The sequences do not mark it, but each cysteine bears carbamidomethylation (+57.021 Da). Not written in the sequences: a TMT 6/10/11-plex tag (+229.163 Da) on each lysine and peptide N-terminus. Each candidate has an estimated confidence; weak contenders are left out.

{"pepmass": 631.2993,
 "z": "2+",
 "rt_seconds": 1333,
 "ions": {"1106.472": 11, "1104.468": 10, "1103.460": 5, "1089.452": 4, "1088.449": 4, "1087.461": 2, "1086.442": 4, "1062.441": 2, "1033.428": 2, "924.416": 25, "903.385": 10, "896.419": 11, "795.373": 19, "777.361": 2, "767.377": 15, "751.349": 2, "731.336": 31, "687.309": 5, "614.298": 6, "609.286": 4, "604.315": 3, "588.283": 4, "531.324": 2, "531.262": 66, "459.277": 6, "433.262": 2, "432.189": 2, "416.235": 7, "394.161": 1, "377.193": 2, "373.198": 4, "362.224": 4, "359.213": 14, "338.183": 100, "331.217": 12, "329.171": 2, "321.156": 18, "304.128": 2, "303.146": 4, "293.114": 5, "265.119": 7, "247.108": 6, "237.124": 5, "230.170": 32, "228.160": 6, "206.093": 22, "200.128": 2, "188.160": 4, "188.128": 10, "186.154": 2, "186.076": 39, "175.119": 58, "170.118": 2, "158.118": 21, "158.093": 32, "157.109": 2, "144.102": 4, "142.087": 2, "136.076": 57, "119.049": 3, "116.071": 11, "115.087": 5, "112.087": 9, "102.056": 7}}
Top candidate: EGDTYEYR (0.99)
Molecular formula: C52[13C]4H81N12[15N]O20
Precursor mass error: +1.2 ppm
Matched intensity: 72%
Bonds covered: 6 of 7
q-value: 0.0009
Protein match: Titin (Ttn, A2ASS6)
Residues: 18572-18579
Neutral mass: 1260.584 Da
Peak labels:
| m/z | ion |
|---|---|
| 102.056 | immonium E |
| 112.087 | immonium R-NH3 |
| 136.076 | immonium Y |
| 157.109 | y1-H2O |
| 158.093 | y1-NH3 |
| 175.119 | y1 |
| 230.170 | intact tag |
| 237.124 | int TY-CO |
| 247.108 | int TY-H2O |
| 265.119 | int TY |
| 293.114 | int YE |
| 321.156 | y2-NH3 |
| 331.217 | a1 |
| 338.183 | y2 |
| 359.213 | b1 |
| 394.161 | int TYE |
| 416.235 | b2 |
| 531.262 | b3 |
| 614.298 | b4-H2O |
| 731.336 | y5 |
| 767.377 | a5 |
| 777.361 | b5-H2O |
| 795.373 | b5 |
| 896.419 | a6 |
| 903.385 | y7 |
| 924.416 | b6 |

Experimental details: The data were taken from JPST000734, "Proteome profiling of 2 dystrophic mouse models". The sample under study is from Mus musculus. Sample conditions: strain: C57BL/6 background; material: tibialis anterior muscle; health: mixed: healthy and Duchenne muscular dystrophy models; time: 80 weeks of age; multiplexed genotypes: wild type, mdx, mdx52 (3 mice each); fraction: IEF fraction 03. Peptides were generated by digestion with trypsin. Acquired on Q Exactive with HCD.